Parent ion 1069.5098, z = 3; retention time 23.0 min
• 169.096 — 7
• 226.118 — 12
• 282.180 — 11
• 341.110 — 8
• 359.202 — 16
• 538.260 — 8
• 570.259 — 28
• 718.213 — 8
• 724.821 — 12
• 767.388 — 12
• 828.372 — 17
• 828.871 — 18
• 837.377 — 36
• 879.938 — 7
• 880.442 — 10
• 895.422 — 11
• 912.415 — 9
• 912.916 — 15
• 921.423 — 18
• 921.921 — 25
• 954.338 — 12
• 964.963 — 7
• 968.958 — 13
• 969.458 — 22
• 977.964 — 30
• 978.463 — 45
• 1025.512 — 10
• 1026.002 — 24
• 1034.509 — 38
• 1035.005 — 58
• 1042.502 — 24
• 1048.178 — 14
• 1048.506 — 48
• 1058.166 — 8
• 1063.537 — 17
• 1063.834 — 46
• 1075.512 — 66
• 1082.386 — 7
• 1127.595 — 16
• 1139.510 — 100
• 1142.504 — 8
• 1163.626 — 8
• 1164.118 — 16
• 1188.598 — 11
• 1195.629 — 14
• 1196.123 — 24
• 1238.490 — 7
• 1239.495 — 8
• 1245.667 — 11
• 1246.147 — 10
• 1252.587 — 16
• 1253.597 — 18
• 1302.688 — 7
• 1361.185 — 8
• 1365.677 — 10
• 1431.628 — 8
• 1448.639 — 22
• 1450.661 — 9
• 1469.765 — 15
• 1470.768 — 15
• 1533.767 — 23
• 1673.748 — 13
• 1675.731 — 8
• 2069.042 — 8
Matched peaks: y3 = 359.202; y8 = 895.422; y10 = 1139.510; y10++ = 570.259; y11 = 1252.587; y12 = 1365.677; y14 = 1533.767; y14++ = 767.388; y16++ = 879.938; y21++ = 1195.629; b6 = 718.213; b8 = 954.338; b9 = 1082.386; b10 = 1238.490; b12 = 1448.639; b12++ = 724.821; b14 = 1673.748; b14++ = 837.377; b16++ = 921.423; b17++ = 977.964; b18++ = 1034.509; y9-CH4SO = 978.463; y10-CH4SO = 1075.512; y10-CH4SO++ = 538.260; y11-CH4SO = 1188.598; y14-CH4SO = 1469.765; y21-CH4SO++ = 1163.626; b3-H2O = 341.110; b14-H2O++ = 828.372; b14-NH3++ = 828.871; b16-H2O++ = 912.415; b16-NH3++ = 912.916; b17-H2O++ = 968.958; b17-NH3++ = 969.458; precursor-CH4SO+++ = 1048.178; precursor-NH3+++ = 1063.834; internal PA = 169.096; internal PQ = 226.118; internal PAL = 282.180; y16++ iso1 = 880.442; b16++ iso1 = 921.921; b18++ iso1 = 1035.005; precursor-CH4SO+++ iso1 = 1048.506; y21-CH4SO++ iso1 = 1164.118; y21++ iso1 = 1196.123; b10 iso1 = 1239.495; y11 iso1 = 1253.597; y14-CH4SO iso1 = 1470.768
Sequence: ENDEDDVHQRPLPQPALLPM(+15.99)SSNTFPSR
Posterior probability: 0.90
PTMs: oxidation on M20
Theoretical neutral mass: 3205.5098 Da
Precursor mass error: -0.7 ppm
From protein: Lymphocyte cytosolic protein 2 (LCP2, Q13094)
Residues: 318-345
Order not shown by the fragments: E1-D6, P11-L12, P13-Q14, P15-A16, P19-M20, S21-F25, P26-R28

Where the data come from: Sample species: Homo sapiens. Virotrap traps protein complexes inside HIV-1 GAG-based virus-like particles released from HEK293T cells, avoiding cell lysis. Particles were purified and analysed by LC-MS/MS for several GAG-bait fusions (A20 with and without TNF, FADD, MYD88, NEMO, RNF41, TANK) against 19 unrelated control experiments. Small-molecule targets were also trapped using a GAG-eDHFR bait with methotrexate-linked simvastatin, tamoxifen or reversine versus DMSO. Proteolysis: trypsin. Fragmentation by HCD.